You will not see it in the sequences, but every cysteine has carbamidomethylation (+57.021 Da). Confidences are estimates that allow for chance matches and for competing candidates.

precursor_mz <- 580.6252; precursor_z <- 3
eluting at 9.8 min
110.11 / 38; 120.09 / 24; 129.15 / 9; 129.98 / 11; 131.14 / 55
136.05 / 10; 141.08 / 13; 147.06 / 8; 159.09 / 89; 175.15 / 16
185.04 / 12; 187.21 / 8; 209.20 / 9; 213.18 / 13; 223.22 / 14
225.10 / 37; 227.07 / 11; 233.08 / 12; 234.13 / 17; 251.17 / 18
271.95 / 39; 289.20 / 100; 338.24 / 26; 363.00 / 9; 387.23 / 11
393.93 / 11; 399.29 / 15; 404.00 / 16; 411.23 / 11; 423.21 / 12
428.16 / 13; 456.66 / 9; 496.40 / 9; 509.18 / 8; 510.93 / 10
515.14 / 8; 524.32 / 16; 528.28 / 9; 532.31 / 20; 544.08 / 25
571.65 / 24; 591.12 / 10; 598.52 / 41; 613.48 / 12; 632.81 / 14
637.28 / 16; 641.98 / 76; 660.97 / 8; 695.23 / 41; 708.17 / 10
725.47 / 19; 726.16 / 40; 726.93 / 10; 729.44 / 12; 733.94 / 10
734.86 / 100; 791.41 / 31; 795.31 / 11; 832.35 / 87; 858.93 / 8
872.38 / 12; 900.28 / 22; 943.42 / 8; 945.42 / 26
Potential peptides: {"SALWSHLLHYQDNR": 0.99}
Mods: none
Elemental formula: C78H114N24O22
Calculated monoisotopic mass: 1738.8540 Da
Error: -0.1 ppm
Intensity explained: 49%
Precursor neutral mass: 1738.854 Da
Stretches of unproven order: S1-A2, H6-L7, Q11-D12
Assigned peaks: {"imm(H)": 110.11, "a2": 131.14, "imm(Y)": 136.05, "b2-H2O": 141.08, "y1": 175.15, "b3": 271.95, "y2": 289.20, "y4-NH3": 515.14, "y4": 532.31, "y9 2+": 598.52, "y10 2+": 641.98, "y5": 695.23, "y11 2+": 734.86, "y12 2+": 791.41, "b7": 795.31, "y6": 832.35, "y7": 945.42}

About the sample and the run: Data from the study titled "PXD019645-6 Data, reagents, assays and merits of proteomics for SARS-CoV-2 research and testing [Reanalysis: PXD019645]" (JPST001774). The digestion used trypsin. For these measurements the instrument was Orbitrap Fusion Lumos. Expect fragment mass errors of up to 0.5 m/z.